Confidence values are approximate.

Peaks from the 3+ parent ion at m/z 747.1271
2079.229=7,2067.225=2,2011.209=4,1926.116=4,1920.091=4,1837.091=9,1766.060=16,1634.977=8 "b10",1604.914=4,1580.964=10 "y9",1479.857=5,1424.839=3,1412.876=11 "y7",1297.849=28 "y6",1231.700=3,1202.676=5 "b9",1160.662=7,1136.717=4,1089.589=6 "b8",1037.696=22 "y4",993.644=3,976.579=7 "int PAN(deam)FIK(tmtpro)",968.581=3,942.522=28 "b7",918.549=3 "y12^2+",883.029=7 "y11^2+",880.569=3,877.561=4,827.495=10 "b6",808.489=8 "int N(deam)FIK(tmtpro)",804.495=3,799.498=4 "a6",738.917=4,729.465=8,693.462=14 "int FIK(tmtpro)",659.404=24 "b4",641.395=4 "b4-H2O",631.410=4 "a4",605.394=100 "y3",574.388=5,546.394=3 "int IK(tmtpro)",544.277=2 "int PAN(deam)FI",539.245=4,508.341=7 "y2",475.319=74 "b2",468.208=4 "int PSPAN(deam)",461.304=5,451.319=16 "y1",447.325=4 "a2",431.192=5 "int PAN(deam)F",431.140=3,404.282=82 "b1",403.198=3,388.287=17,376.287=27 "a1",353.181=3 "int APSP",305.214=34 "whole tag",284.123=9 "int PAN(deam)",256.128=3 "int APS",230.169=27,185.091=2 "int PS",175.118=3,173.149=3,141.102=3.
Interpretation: (tmtpro)-VAPSPAN(deam)FIK(tmtpro)PGK(tmtpro)
P(correct): 0.99
Chemical formula: C86[13C]21H174N18[15N]6O26 | Monoisotopic mass: 2238.3558 Da | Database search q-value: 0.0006 | From protein: Glutathione hydrolase 1 proenzyme (Ggt1, Q60928) | Location: 434-446 | Residues the ladder does not order: P3-S4, P5-A6

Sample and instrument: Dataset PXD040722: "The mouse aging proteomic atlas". The specimen is from Mus musculus. Recorded for this sample: strain: C57BL/6J; genotype: wild type; mixed in run: ages 6, 15, 24 and 30 months. Cleaved with trypsin. The instrument used was Orbitrap Fusion Lumos.